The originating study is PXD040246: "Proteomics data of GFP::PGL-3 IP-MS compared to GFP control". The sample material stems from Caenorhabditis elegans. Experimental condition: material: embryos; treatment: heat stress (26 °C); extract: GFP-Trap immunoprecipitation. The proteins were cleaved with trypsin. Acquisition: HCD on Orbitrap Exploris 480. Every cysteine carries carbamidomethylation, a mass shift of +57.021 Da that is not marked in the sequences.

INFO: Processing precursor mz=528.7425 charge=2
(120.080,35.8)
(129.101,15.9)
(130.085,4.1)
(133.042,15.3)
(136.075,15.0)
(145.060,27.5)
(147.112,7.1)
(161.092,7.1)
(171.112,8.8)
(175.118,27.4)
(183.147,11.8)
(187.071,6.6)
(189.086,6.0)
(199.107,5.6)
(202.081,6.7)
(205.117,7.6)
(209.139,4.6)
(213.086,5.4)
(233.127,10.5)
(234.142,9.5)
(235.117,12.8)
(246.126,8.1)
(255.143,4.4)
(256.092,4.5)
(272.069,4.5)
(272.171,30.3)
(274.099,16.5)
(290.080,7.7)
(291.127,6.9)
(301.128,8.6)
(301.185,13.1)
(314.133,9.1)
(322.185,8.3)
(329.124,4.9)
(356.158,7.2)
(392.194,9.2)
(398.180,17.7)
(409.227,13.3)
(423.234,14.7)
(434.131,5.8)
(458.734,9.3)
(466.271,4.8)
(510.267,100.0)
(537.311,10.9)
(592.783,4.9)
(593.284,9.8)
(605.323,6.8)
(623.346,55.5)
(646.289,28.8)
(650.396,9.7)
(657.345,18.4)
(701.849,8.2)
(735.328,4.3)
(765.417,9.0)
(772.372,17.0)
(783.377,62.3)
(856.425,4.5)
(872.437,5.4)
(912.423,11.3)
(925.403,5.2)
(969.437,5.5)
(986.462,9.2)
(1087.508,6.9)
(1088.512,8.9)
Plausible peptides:
* SGECLSTFR (secure, 99%)
Matched intensity: 50% | Cleavages seen: 8 of 8 | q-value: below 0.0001 | Source protein: Smu-1 suppressor of mec-8 and unc-52 protein (smu-1, G5EEG7) | Location: 380-388 | Taxon: Caenorhabditis elegans | Neutral mass: 1055.470 Da | Residues whose order the peaks leave open: none
Peak labels: y1 +R at 175.12 | y2 +F at 322.19 | y3 +T at 423.23 | y4 +S at 510.27 | y5 +L at 623.35 | y6 +C at 783.38 | y6(2+) at 392.19 | y7 +E at 912.42 | y8 +G at 969.44 | b2 +SG at 145.06 | b3 +E at 274.10 | b4 +C at 434.13 | b3-H2O at 256.09 | internal ST-CO at 161.09 | internal GE at 187.07 | internal ST at 189.09 | internal EC-H2O at 272.07 | internal EC at 290.08 | F immonium at 120.08 | C(cam) immonium at 133.04